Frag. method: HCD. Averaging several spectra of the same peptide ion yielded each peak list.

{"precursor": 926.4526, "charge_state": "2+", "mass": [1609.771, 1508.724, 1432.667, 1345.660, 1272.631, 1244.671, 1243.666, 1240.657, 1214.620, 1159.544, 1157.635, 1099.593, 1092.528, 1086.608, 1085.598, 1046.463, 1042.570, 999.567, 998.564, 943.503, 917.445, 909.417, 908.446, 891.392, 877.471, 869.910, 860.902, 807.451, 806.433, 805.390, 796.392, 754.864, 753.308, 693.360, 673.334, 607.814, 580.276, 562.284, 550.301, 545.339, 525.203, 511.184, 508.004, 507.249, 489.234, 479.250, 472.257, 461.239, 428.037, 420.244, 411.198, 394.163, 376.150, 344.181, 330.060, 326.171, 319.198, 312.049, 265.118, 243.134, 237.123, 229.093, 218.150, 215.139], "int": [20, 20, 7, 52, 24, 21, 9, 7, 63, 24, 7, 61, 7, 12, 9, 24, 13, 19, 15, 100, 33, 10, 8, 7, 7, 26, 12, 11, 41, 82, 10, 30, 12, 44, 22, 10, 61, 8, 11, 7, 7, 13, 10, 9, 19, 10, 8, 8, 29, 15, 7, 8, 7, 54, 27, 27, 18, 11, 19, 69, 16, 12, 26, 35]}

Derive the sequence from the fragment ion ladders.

The precursor m/z of 926.4526 at charge 2+ translates to a neutral mass of 1850.891 Da.

We read the y series from the C-terminus, starting from water plus a proton (19.018):
y2 218.150: +199.132 = a gap that fits A + K (order open)
y3 319.198: +101.048 = T
y4 420.244: +101.046 = T
y(n) 580.276: +160.032 = a gap that fits C + G (order open)
y(n) 693.360: +113.084 = L/I
y(n) 943.503: +250.143 = a gap that fits H + L/I (order open)
y(n) 1042.570: +99.067 = V
y(n) 1099.593: +57.023 = G
y(n) 1214.620: +115.027 = D
y(n) 1345.660: +131.040 = M
y(n) 1508.724: +163.064 = Y
y(n) 1609.771: +101.047 = T
The gap from the last y ion to the whole peptide (MH+) is 242.13, which corresponds to a gap that fits E + L/I, or K + N (order open)

b-ion series, N-terminus onward, starting at 1.007 (a proton):
b2 243.134: +242.127 = a gap that fits E + L/I, or K + N (order open)
b3 344.181: +101.047 = T
b4 507.249: +163.068 = Y
b6 753.308: +246.059 = a gap that fits D + M (order open)
b(n) 1046.463: +293.155 = a gap that fits H + R (order open)
b(n) 1159.544: +113.081 = L/I
b(n) 1272.631: +113.087 = L/I
b(n) 1432.667: +160.036 = a gap that fits C + G (order open)

The complement of y 943.503 lies 137.06 from b 1046.463: H

These steps get as far as {242.127}TYMDGVHLL{160.036}TT{199.132}, leaving the gaps open. L is written for L/I.

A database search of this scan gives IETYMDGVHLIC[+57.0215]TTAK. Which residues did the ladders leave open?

242.127 = IE (calculated 242.127)
160.036 = C[+57.0215] (calculated 160.031)
199.132 = AK (calculated 199.132)
Whole peptide: calculated 1850.891 Da, measured 1850.891.

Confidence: 99%
Fragment ions: 943.503 = y_8; 805.390 = y_14++; 243.134 = b_2; 1214.620 = y_11; 1099.593 = y_10; 580.276 = y_5; 344.181 = b_3; 1345.660 = y_12; 693.360 = y_6; 215.139 = a_2; 917.445 = precursor-H2O++; 754.864 = y_13++; 326.171 = b_3-H2O; 218.150 = y_2; 869.910 = y_15++; 1046.463 = b_9; 1272.631 = b_11; 1159.544 = b_10; 673.334 = y_12++; 1609.771 = y_14; 1508.724 = y_13; 489.234 = b_4-H2O; 265.118 = TY internal; 319.198 = y_3; 237.123 = TY-CO internal; 420.244 = y_4; 1042.570 = y_9; 511.184 = TYMD internal; 860.902 = y_15-H2O++; 753.308 = b_6; 550.301 = y_10++; 479.250 = a_4; 796.392 = y_14-H2O++; 607.814 = y_11++; 507.249 = b_4; 394.163 = ETY internal; 472.257 = y_8++; 376.150 = ETY-H2O internal; 891.392 = b_8-H2O; 1432.667 = b_12; 525.203 = ETYM internal